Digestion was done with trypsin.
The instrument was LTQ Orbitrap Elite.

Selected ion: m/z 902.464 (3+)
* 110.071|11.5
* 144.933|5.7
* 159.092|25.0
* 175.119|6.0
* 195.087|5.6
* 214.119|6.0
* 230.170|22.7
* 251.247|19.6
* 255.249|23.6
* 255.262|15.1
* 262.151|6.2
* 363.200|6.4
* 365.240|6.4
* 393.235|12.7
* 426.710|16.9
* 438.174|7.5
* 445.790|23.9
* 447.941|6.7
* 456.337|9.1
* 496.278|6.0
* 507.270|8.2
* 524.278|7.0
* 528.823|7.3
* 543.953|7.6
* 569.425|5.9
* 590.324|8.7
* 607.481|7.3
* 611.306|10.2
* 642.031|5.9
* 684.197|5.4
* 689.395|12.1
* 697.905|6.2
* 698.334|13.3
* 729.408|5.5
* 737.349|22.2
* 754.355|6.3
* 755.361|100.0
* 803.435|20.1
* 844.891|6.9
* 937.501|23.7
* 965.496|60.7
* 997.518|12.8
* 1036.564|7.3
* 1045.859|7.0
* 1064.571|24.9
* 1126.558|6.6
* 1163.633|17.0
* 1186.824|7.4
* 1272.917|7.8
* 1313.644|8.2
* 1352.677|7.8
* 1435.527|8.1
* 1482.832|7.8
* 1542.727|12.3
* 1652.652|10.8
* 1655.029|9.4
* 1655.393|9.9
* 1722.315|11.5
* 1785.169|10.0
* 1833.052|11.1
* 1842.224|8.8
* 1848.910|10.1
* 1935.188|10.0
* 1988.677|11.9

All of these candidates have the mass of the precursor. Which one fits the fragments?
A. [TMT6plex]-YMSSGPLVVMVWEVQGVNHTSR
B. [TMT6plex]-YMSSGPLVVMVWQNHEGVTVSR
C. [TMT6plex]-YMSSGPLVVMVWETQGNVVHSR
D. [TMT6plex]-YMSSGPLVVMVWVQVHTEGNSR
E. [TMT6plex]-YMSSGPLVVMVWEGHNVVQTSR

E, that is, [TMT6plex]-YMSSGPLVVMVWEGHNVVQTSR.

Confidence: 99%
Peaks accounted for: {"110.07": "immonium H", "159.09": "immonium W", "175.12": "y1", "195.09": "internal GH", "214.12": "internal NV", "230.17": "intact tag", "262.15": "y2", "363.20": "y3", "365.24": "a1", "393.24": "b1", "438.17": "internal EGHN", "496.28": "a2", "524.28": "b2", "590.32": "y5", "611.31": "b3", "689.40": "y6", "698.33": "b4", "737.35": "b5-H2O", "755.36": "b5", "803.44": "y7", "937.50": "a7", "965.50": "b7", "997.52": "y9", "1036.56": "a8", "1064.57": "b8", "1126.56": "y10", "1163.63": "b9"}